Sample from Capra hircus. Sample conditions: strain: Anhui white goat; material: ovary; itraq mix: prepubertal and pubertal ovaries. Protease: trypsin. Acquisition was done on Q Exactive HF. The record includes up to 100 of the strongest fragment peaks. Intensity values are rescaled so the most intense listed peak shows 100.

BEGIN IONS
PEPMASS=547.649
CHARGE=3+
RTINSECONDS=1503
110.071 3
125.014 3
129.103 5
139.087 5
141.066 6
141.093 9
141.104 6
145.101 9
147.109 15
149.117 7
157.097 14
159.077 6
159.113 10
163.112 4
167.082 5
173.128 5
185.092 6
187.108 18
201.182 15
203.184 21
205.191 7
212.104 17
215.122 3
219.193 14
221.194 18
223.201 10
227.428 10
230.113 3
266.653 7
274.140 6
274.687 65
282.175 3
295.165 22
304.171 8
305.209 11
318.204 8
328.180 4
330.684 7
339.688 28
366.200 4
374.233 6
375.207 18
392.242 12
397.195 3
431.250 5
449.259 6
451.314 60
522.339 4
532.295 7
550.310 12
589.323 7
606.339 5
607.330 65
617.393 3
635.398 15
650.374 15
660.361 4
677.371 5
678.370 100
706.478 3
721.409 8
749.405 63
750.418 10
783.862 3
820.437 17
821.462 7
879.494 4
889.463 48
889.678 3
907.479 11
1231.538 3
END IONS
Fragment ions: {"y1 +K[+304.2054]": 451.314, "y2++ +P": 274.687, "y3 +S": 635.398, "y3++": 318.204, "b1 +[+304.2054]-S": 392.242, "b2 +G": 449.259, "b3 +T": 550.310, "b4 +G": 607.330, "b5 +A": 678.370, "b6 +A": 749.405, "b7 +A": 820.437, "b8 +S": 907.479, "y3-H2O": 617.393, "b2-H2O": 431.250, "b3-H2O": 532.295, "b4-H2O": 589.323, "b5-H2O": 660.361, "b8-H2O": 889.463, "a5": 650.374, "a6": 721.409, "internal GT-H2O": 141.066, "internal SP-CO": 157.097, "internal GT": 159.077, "internal SV-CO": 159.113, "internal SP-H2O": 167.082, "internal SP": 185.092, "internal SV": 187.108, "internal TGA": 230.113, "internal SVS": 274.140, "tag ion": 305.209}
Best hit: [+304.2054]-SGTGAAASVSPK[+304.2054]
Assignment confidence: 0.99
Other candidates: none
Mods: an iTRAQ 8-plex tag on the N-terminus and an iTRAQ 8-plex tag on K12
Molecular formula: C56[13C]14H121N19[15N]2O23
Calculated monoisotopic mass: 1639.9355 Da
Share of listed intensity explained: 64%
Bonds covered: 11 of 11
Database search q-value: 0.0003
Observed mass: 1639.925 Da